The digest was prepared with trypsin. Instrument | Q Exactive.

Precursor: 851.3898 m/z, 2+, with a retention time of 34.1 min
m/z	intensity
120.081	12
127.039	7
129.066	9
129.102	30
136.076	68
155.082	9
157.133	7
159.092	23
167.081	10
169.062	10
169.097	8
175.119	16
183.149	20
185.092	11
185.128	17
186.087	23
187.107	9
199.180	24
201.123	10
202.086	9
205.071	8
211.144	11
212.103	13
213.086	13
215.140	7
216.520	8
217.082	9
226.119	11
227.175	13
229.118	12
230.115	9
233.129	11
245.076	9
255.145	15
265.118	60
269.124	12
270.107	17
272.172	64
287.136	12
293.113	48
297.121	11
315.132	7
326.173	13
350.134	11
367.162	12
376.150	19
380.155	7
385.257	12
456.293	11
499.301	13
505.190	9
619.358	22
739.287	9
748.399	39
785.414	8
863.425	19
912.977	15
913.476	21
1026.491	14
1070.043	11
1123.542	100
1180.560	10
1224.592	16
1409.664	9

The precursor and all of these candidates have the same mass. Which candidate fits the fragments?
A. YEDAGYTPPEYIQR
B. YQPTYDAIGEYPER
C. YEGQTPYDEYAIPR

C.

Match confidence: almost certain, 99%
Ions assigned: y1 (175.119) | y2 (272.172) | y3 (385.257) | y4 (456.293) | y5 (619.358) | y6 (748.399) | y7 (863.425) | y8 (1026.491) | y9 (1123.542) | y10 (1224.592) | y12 (1409.664) | b2 (293.113) | b3 (350.134) | y2-NH3 (255.145) | a2 (265.118) | internal AI-CO (157.133) | internal IP-CO (183.149) | internal AI (185.128) | internal GQ (186.087) | internal IP (211.144) | internal QT-H2O (212.103) | internal DE-CO (217.082) | internal QT (230.115) | internal DE (245.076) | internal GQT-H2O (269.124) | internal GQT (287.136) | internal EGQ-H2O (297.121) | internal EGQ (315.132) | internal PYD (376.150) | internal PYDE (505.190) | Imm-Y (136.076)